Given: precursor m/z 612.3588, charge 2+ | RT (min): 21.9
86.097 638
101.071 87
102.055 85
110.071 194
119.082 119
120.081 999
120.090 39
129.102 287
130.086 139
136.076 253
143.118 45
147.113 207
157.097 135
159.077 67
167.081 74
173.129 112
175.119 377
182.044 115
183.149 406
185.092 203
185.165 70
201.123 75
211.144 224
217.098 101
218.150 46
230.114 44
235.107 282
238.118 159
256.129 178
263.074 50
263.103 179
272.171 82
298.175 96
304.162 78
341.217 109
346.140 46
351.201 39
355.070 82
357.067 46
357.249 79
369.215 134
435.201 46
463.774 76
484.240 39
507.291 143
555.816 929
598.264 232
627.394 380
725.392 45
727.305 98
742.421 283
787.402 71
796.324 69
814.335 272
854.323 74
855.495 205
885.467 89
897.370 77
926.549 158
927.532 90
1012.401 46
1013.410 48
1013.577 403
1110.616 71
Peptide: LPSALDNRPLK (prob. 99%)
PTMs: none | Theoretical neutral mass: 1222.7034 Da | Precursor mass error: -0.3 ppm | Cleavages seen: 8 of 10 | Order not shown by the fragments: N7-R8, P9-L10
Peak annotations: 86.097 = imm L/I, 129.102 = y1-H2O, 130.086 = y1-NH3, 147.113 = y1, 157.097 = internal-PS-CO, 159.077 = internal-SA, 167.081 = internal-PS-H2O, 183.149 = a2, 185.092 = internal-PS, 211.144 = b2, 238.118 = internal-PSA-H2O, 256.129 = internal-PSA, 298.175 = b3, 341.217 = a4, 351.201 = b4-H2O, 357.249 = y3, 369.215 = b4, 463.774 = y8++, 484.240 = internal-PSALD, 507.291 = y9++, 555.816 = y10++, 627.394 = y5, 725.392 = y6-NH3, 742.421 = y6, 855.495 = y7, 926.549 = y8, 1013.577 = y9, 1110.616 = y10
Likely co-fragmented peptide: FDM(ox)SEYMER (2+, m/z 612.24): 175.119 = y1, 263.103 = b2, 304.162 = y2, 435.201 = y3, 598.264 = y4, 727.305 = y5, 814.335 = y6

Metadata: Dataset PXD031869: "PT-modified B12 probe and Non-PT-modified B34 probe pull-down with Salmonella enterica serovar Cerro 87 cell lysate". The specimen is from Salmonella enterica subsp. enterica serovar Cerro. Pull-down of proteins from Salmonella enterica serovar Cerro 87 lysate using biotinylated DNA probes with or without phosphorothioate (PT) modification. The design compares proteins bound to the PT-modified probe (B12) with those bound to the non-PT probe (B34), which has the same sequence. Streptavidin bead pull-down with biotinylated DNA probes, SDS-PAGE, in-gel trypsin digestion, Strata X desalting, nano-LC C18 (44 min gradient), Q Exactive HCD MS/MS, Mascot search. Sample conditions: strain: Cerro 87; material: cell lysate pull-down; medium: LB; treatment: PT-modified DNA probe B12 pull-down. Protein cleavage by trypsin. The mass spectrometer used for acquisition was Q Exactive.